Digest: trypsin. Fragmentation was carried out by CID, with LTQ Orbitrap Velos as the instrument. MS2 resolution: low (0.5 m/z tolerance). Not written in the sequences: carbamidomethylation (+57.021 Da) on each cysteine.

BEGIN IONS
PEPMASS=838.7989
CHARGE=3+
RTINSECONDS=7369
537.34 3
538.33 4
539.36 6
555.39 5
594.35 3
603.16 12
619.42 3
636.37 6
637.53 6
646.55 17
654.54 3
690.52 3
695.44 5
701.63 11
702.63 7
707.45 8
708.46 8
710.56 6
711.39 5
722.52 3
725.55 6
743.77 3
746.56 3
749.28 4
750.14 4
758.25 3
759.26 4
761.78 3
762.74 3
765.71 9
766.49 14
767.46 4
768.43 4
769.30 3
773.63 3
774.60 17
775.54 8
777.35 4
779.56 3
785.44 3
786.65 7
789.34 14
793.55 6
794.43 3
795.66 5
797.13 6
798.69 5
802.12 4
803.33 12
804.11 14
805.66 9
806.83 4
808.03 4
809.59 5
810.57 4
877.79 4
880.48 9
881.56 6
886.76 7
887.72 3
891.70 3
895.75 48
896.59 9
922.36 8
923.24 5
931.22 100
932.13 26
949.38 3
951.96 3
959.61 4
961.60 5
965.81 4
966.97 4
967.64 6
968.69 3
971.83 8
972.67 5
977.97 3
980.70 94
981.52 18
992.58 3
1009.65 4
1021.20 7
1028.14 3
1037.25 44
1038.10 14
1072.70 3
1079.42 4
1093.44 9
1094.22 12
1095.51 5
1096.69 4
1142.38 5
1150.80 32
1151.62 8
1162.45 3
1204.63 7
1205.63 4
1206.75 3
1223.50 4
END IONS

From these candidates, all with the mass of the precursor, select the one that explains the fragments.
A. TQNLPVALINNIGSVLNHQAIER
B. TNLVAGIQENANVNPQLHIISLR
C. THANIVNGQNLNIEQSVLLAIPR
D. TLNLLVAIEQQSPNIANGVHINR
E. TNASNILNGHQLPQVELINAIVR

The answer is D. In terms of matched b and y ions, the counts are 7 for A, 5 for B, 7 for C, 22 for D and 6 for E.

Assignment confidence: 99%
Peak annotations:
m/z 539.36: y4
m/z 880.48: y8
m/z 1204.63: y11
m/z 603.16: y11²⁺
m/z 646.55: y12²⁺
m/z 774.60: y14²⁺
m/z 895.75: y16²⁺
m/z 931.22: y17²⁺
m/z 980.70: y18²⁺
m/z 1037.25: y19²⁺
m/z 1093.44: y20²⁺
m/z 1150.80: y21²⁺
m/z 555.39: b5
m/z 725.55: b7
m/z 967.64: b9
m/z 708.46: b7-NH3
m/z 881.56: y8 13C
m/z 968.69: b9 13C
m/z 1205.63: y11 13C